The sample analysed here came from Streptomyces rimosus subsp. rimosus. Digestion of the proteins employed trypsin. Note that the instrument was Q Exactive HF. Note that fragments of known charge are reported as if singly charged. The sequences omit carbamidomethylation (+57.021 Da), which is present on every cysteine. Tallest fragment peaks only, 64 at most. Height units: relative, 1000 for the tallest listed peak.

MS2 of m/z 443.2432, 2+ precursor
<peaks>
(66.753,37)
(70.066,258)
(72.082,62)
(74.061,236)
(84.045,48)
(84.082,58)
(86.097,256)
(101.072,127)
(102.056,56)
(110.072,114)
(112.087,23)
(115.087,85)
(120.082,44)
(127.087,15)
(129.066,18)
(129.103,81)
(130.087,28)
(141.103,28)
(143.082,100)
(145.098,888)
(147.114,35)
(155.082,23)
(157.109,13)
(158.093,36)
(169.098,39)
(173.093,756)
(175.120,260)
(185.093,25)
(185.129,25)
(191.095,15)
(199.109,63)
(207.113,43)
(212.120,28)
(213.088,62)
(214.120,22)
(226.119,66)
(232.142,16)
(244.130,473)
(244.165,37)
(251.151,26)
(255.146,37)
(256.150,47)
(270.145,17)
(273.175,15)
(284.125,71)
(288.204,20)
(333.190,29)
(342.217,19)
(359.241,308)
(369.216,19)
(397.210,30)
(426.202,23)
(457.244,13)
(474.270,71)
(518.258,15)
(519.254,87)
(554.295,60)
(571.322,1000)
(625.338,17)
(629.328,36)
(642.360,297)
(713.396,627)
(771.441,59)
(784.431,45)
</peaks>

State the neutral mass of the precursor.
First m/z − 1.00728, then × 2: 884.472 Da.

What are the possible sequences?
TAAAPDAIR, probability 99%

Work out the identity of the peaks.
y1 175.120 | y2 288.204 | y3 359.241 | y4 474.270 | y5 571.322 | y6 642.360 | y7 713.396 | y8 784.431 | b2 173.093 | b3 244.130 | y1-18 157.109 | y1-17 158.093 | y3-17 342.217 | y4-17 457.244 | y5-17 554.295 | y6-17 625.338 | b2-18 155.082 | b3-18 226.119 | a1 74.061 | a2 145.098 | internal AA-28 115.087 | internal AP-28 141.103 | internal AA 143.082 | internal AP 169.098 | internal PD-28 185.093 | internal AI 185.129 | internal PD 213.088 | internal AAA 214.120 | internal APD 284.125 | internal PDAI 397.210 | imm(P) 70.066 | imm(L/I) 86.097 | imm(R-17) 112.087

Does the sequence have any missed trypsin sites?
Missed cleavages: none.

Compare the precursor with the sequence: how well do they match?
m/z calculated: 443.2431. Resulting error: +0.3 ppm.